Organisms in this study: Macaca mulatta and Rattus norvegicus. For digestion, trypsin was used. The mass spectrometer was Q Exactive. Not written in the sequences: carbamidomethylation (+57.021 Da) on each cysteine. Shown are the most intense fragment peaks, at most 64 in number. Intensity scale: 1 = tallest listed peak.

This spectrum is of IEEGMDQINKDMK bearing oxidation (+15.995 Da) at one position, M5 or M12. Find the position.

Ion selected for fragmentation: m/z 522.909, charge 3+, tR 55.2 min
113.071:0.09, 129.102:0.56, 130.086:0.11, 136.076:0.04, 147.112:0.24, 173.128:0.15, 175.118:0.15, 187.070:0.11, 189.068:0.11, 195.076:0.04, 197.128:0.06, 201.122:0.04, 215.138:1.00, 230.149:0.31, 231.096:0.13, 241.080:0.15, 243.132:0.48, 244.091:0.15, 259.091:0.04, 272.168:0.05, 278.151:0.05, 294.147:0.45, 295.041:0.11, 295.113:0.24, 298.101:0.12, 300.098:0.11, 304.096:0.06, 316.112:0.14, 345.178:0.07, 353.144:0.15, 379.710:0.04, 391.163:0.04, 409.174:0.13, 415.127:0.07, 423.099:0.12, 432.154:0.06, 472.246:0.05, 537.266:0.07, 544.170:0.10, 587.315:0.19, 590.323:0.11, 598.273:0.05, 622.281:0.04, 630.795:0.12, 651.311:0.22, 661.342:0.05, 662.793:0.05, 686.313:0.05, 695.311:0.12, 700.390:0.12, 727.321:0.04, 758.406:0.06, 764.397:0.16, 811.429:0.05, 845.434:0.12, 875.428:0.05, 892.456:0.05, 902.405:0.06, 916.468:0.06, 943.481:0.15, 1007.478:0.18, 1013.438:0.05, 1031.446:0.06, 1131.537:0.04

site: M12 | peptide: IEEGMDQINKDM(ox)K. Fits M12, not M5: y2 at 294.147, y5 at 651.311 and y8 at 1007.478.

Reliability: 99%
Peak annotations: 129.102 y1-H2O, 130.086 y1-NH3, 147.112 y1, 187.070 int(EG), 189.068 int(GM), 215.138 a2, 230.149 y2-CH4SO, 231.096 int(EE-CO), 241.080 int(EE-H2O), 243.132 b2, 244.091 int(DQ), 259.091 int(EE), 294.147 y2, 298.101 int(EEG-H2O), 304.096 int(GMD), 316.112 int(EEG), 345.178 y3-CH4SO, 391.163 y3-H2O, 409.174 y3, 432.154 int(GMDQ), 537.266 y4, 587.315 y5-CH4SO, 598.273 y10++, 630.795 y11-CH4SO++, 651.311 y5, 662.793 y11++, 727.321 y12++, 764.397 y6, 875.428 y7-NH3, 892.456 y7, 943.481 y8-CH4SO, 1007.478 y8, 1131.537 y10-CH4SO